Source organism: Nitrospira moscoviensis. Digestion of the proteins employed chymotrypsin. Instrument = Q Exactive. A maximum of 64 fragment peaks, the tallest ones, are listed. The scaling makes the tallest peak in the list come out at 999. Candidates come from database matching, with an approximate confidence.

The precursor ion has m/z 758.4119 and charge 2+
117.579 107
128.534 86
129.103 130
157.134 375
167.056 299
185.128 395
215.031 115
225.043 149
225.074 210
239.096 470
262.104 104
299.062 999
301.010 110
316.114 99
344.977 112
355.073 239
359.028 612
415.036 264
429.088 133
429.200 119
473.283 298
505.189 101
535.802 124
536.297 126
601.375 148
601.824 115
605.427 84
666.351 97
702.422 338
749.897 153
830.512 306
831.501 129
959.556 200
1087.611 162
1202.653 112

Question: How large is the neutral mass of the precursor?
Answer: M = (m/z − 1.00728) × 2 = 1514.809 Da.

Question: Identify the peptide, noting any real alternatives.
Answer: LAEDQEKTKQRVA, 0.99

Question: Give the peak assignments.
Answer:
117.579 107 n/a
128.534 86 n/a
129.103 130 n/a
157.134 375 a2
167.056 299 n/a
185.128 395 b2
215.031 115 n/a
225.043 149 n/a
225.074 210 n/a
239.096 470 n/a
262.104 104 n/a
299.062 999 n/a
301.010 110 n/a
316.114 99 AED internal
344.977 112 n/a
355.073 239 n/a
359.028 612 n/a
415.036 264 n/a
429.088 133 n/a
429.200 119 b4
473.283 298 y4
505.189 101 n/a
535.802 124 y9-NH3^2
536.297 126 n/a
601.375 148 y5
601.824 115 y10^2
605.427 84 n/a
666.351 97 y11^2
702.422 338 y6
749.897 153 parent-NH3^2
830.512 306 y7
831.501 129 n/a
959.556 200 y8
1087.611 162 y9
1202.653 112 y10

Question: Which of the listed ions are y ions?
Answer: y4, y5, y6, y7, y8, y9, y10 and y11.